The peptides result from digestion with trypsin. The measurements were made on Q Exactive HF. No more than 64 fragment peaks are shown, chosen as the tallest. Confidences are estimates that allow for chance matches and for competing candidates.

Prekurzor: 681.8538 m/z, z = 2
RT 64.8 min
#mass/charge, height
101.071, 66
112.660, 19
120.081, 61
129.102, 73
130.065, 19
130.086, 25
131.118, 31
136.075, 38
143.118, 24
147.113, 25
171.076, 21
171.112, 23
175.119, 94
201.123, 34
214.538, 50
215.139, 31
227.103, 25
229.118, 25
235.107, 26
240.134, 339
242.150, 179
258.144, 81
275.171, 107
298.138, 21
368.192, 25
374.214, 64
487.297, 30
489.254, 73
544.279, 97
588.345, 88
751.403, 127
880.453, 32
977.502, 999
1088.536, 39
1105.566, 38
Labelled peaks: 175.119 (y1 +R), 374.214 (y3 +AQ), 487.297 (y4 +L), 588.345 (y5 +T), 751.403 (y6 +Y), 880.453 (y7 +E), 977.502 (y8 +P), 489.254 (y8 2+), 1105.566 (y9 +Q), 258.144 (b3 +GSL), 1088.536 (y9-NH3), 544.279 (y9-H2O 2+), 240.134 (b3-H2O), 368.192 (b4-H2O), 201.123 (int SL), 215.139 (int TL), 227.103 (int PE), 242.150 (int LQ), 101.071 (imm(Q)), 136.075 (imm(Y))
Match: GSLQPEYTLAQR, probability 0.99
Modifications: none; Formula: C59H95N17O20; Calculated mass: 1361.6939 Da; Mass error: -0.6 ppm; Explained intensity: 82%; Bond coverage: 8 of 11